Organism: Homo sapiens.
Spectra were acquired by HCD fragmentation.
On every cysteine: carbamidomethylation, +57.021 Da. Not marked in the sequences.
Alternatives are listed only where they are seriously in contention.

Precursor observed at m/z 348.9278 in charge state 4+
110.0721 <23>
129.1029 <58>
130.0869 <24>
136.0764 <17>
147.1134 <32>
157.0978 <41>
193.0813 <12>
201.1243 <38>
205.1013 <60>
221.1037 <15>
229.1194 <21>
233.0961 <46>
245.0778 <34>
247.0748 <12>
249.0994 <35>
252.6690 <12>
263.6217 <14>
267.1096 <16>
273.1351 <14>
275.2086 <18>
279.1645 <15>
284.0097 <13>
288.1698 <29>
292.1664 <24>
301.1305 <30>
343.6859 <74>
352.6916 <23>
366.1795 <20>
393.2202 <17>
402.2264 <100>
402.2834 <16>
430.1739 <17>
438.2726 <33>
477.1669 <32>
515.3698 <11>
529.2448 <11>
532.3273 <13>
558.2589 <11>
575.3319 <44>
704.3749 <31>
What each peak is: imm(H) = 110.0721; y1-H2O = 129.1029; y1-NH3 = 130.0869; imm(Y) = 136.0764; y1 = 147.1134; int VE-CO = 201.1243; a2 = 205.1013; int VE = 229.1194; b2 = 233.0961; int DE = 245.0778; int MD = 247.0748; int EH-H2O = 249.0994; int EH = 267.1096; int HY-CO = 273.1351; y2 = 275.2086; y4²⁺ = 288.1698; int YK = 292.1664; int HY = 301.1305; y5-H2O²⁺ = 343.6859; y5²⁺ = 352.6916; int VEH = 366.1795; y6-H2O²⁺ = 393.2202; y6²⁺ = 402.2264; int EHY = 430.1739; y3 = 438.2726; b4 = 477.1669; int VEHY = 529.2448; y4 = 575.3319; y5 = 704.3749
Candidate: TMDELVEHYKK (confidence 99%)
Mods: none
Molecular formula: C61H97N15O20S
Precursor mass error: +4.7 ppm
Explained intensity: 84%
Bonds covered: 8 of 10
Species: Homo sapiens